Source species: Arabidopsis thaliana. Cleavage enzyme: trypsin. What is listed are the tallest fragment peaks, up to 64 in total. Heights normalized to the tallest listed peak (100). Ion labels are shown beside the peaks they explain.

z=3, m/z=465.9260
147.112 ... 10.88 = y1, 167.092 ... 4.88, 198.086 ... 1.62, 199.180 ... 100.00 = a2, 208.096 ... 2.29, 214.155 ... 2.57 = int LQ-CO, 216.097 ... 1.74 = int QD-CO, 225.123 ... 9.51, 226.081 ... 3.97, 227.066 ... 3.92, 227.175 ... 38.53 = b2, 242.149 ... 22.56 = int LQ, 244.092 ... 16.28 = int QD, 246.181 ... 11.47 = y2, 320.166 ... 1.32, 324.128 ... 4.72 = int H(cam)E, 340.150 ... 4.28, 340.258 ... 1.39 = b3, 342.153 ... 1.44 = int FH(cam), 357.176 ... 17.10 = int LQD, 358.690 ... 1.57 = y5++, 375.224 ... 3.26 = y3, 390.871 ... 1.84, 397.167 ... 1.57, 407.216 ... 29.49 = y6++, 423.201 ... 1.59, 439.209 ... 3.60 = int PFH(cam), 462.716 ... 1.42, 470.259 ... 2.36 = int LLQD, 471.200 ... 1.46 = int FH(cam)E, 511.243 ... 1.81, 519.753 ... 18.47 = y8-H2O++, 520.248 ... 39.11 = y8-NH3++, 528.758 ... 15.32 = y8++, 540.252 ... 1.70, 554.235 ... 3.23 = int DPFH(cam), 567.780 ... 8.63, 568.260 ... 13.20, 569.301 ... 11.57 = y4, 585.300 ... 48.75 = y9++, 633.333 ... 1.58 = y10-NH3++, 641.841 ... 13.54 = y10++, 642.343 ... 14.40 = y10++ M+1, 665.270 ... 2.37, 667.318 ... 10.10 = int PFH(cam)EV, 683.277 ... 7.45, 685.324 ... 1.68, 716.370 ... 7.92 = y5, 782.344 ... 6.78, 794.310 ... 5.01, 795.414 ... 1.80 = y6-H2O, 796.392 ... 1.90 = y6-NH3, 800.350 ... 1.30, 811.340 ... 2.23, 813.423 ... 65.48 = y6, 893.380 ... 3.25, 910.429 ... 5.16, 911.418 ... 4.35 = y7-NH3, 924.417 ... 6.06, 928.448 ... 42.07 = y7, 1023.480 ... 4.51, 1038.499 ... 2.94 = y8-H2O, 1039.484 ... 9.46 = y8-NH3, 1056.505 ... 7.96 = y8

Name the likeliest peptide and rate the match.
  LLLQDPFH(cam)EVK (confidence 90%)